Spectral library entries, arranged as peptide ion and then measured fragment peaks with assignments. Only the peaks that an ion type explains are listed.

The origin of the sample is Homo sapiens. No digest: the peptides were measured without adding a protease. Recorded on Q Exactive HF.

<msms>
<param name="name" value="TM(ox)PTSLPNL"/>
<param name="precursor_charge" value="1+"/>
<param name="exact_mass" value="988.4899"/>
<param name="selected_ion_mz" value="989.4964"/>
<mz>70.065 86.097 246.143 249.089 268.128 286.138 343.196 346.142 399.223 429.180 447.190 456.278 516.208 583.308 629.294 647.303 741.411</mz>
<I>57 8 15 100 44 38 81 11 18 7 13 11 17 11 6 8 13</I>
<annotation>"P immonium" "L/I immonium" "y2" "b2" "int(PTS-H2O)" "int(PTS)" "y3" "b3" "int(PTSL)" "b4-H2O" "b4" "y4" "b5-H2O" "b6-CH4SO" "b6-H2O" "b6" "y7"</annotation>
</msms>
Confidence in the match: 99%